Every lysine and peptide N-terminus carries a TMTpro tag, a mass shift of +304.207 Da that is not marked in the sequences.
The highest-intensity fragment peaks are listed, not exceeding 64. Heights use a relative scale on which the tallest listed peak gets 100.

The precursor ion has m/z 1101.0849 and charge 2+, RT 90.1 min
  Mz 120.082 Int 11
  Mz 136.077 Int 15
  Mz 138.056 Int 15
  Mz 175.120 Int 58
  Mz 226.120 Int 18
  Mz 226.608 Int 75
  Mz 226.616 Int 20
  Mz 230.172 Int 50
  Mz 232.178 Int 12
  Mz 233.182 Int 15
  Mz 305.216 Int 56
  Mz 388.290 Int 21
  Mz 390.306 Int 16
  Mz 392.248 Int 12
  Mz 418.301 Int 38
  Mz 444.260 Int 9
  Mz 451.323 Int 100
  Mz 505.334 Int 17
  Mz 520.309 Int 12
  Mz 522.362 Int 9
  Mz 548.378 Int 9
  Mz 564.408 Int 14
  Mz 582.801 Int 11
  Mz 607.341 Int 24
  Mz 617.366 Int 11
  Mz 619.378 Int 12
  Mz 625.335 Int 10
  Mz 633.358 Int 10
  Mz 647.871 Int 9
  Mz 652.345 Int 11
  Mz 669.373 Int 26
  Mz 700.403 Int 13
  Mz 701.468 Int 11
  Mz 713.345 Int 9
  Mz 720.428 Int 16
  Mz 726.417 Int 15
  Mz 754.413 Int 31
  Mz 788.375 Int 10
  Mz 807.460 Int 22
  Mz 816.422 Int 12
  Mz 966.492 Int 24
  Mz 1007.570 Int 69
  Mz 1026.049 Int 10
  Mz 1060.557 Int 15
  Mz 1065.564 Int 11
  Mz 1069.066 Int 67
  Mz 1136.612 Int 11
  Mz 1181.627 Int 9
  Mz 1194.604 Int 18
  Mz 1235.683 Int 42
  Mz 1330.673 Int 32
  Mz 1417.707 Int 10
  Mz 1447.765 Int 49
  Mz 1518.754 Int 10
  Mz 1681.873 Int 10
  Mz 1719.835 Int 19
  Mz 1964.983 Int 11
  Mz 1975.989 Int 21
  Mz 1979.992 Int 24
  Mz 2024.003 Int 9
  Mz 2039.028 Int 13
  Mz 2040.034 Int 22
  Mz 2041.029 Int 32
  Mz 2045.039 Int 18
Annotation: y9 (1007.570), y1 (175.120), tag ion (305.216), y13 (1447.765), y11 (1235.683), b4 (754.413), y6 (669.373), b6 (966.492), b3 (607.341), b8 (1194.604), a4 (726.417), b2 (520.309), b1 (392.248), y10 (1136.612), b7 (1065.564), immonium F (120.082), y6-NH3 (652.345), y15 (1681.873), y4 (444.260)
Candidates:
1. SQSFPDVEPQLPQAPTR - 99%
Modifications: only the fixed ones; Monoisotopic mass: 2200.1449 Da; Matched intensity: 35%; Source protein: Tensin-1 (Tns1, E9Q0S6); Residues: 790-806; Measured neutral mass: 2200.155 Da; Order taken from the database: P5-D6, P9-L11, P12-Q13, A14-T16

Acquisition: The biological source of the sample is Mus musculus. Conditions of this sample: run type: fraction series; material: neocortex; fraction: basic pH fraction 54. Enzymatic digestion was performed using trypsin. Run on Orbitrap Exploris 480, fragmented with HCD.